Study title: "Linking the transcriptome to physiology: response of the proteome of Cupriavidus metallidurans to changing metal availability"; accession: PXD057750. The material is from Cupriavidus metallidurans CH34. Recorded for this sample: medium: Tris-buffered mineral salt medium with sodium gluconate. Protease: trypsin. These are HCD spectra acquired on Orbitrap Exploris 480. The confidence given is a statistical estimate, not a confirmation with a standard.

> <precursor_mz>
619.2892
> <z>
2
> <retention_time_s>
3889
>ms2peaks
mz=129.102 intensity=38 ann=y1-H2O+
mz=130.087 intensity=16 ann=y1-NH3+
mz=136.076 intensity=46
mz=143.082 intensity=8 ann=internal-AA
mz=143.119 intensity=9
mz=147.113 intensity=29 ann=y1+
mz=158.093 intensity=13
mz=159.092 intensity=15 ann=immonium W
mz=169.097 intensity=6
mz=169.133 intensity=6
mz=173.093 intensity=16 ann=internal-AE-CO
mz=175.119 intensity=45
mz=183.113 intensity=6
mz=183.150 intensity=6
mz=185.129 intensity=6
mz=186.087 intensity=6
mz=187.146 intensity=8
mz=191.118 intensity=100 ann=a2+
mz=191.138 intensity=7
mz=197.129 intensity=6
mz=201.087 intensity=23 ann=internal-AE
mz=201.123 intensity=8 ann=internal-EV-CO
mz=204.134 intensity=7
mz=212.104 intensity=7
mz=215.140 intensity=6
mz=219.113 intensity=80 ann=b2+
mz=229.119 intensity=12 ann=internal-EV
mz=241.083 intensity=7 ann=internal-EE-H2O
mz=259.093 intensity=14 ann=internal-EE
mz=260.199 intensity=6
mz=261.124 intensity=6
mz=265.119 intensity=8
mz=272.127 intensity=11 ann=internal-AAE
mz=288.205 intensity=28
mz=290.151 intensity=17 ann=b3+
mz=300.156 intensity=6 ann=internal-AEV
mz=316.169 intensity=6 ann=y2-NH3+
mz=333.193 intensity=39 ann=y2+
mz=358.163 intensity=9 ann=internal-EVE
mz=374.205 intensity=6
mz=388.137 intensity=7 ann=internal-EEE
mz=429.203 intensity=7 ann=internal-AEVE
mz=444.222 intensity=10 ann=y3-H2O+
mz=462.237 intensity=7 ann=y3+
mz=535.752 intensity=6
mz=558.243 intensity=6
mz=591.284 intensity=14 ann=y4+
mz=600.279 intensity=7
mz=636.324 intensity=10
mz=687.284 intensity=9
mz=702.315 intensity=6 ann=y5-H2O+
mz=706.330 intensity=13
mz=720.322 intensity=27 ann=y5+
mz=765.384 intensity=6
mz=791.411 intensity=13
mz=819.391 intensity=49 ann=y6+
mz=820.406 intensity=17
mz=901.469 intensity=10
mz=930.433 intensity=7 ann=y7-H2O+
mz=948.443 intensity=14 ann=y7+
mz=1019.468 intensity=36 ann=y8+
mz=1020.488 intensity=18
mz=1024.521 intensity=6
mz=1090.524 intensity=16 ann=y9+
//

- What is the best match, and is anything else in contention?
  #1 FAAEVEEEWK - very high, 99%

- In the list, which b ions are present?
  b2 and b3.

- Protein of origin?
  Sulfite reductase, beta subunit (Hemoprotein with two 4Fe-4S domains) (cysI, Q1LJI7), residues 263 to 272.

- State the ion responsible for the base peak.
  The ion observed at m/z 191.118 is a2+. It represents the first 2 residues (FA), charge 1+, minus CO.

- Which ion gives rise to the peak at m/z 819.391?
  m/z 819.391 corresponds to y6+, i.e. the last 6 residues (VEEEWK), charge 1+.